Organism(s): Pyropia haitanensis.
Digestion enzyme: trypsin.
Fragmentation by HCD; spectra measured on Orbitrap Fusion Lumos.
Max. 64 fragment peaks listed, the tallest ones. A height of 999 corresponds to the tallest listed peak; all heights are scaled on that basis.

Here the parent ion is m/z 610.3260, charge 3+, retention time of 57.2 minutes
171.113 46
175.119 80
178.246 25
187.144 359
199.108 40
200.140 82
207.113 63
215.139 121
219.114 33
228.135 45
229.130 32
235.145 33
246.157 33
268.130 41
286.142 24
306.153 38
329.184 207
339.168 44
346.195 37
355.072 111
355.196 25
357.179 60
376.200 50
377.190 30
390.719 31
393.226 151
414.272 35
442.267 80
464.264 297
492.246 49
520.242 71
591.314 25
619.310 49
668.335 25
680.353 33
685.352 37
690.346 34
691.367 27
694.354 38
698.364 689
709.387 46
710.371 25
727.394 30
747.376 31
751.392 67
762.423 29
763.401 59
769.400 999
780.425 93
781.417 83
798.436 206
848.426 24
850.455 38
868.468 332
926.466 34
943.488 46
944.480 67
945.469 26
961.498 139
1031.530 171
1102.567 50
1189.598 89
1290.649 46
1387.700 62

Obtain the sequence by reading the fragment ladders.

For precursor m/z 610.3260 and charge 3+: neutral mass 1827.956 Da.

Stepping through the y ions from the C-terminus, beginning from water plus a proton (19.018):
y1 175.119: +156.101 = R
y2 246.157: +71.038 = A
y3 393.226: +147.069 = F
y4 464.264: +71.038 = A
y6 698.364: +234.100 = a gap that could be A + Y, or F + S, or H + P
y7 769.400: +71.036 = A
y8 868.468: +99.068 = V
y9 1031.530: +163.062 = Y
y10 1102.567: +71.037 = A
y11 1189.598: +87.031 = S
y12 1290.649: +101.051 = T
y13 1387.700: +97.051 = P
Subtract the last y ion from the whole peptide (MH+): 441.26 = unidentified residues

b series | from N-terminus | start H+ (1.007):
b2 215.139: +214.132 = a gap that could be L/I + T
b3 329.184: +114.045 = N
b4 442.267: +113.083 = L/I
b 727.394: +285.127 = a gap that could be E + R
b 798.436: +71.042 = A
b 961.498: +163.062 = Y

Sequence with mass gaps: {214.132}NLPTSAYVA{234.100}AFAR. Leu and Ile weigh the same, so both are written L.

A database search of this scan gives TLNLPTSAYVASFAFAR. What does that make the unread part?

- TL: calculated 214.132, observed 214.132
- SF: calculated 234.100, observed 234.100
Peptide mass: 1827.952 Da (calculated).

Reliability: high
Fragment annotation: 171.113 -> internal-VA, 175.119 -> y1+, 187.144 -> a2+, 199.108 -> internal-PT, 200.140 -> internal-LN-CO, 215.139 -> b2+, 219.114 -> internal-FA, 228.135 -> internal-LN, 229.130 -> y2-NH3+, 246.157 -> y2+, 268.130 -> internal-PTS-H2O, 286.142 -> internal-PTS, 329.184 -> b3+, 357.179 -> internal-PTSA, 376.200 -> y3-NH3+, 393.226 -> y3+, 414.272 -> a4+, 442.267 -> b4+, 464.264 -> y4+, 520.242 -> internal-PTSAY, 619.310 -> internal-PTSAYV, 680.353 -> y6-H2O+, 685.352 -> y13-H2O++, 694.354 -> y13++, 698.364 -> y6+, 709.387 -> b7-H2O+, 710.371 -> b7-NH3+, 727.394 -> b7+, 751.392 -> y7-H2O+, 769.400 -> y7+, 780.425 -> b8-H2O+, 781.417 -> b8-NH3+, 798.436 -> b8+, 850.455 -> y8-H2O+, 868.468 -> y8+, 943.488 -> b9-H2O+, 944.480 -> b9-NH3+, 961.498 -> b9+, 1031.530 -> y9+, 1102.567 -> y10+, 1189.598 -> y11+, 1290.649 -> y12+, 1387.700 -> y13+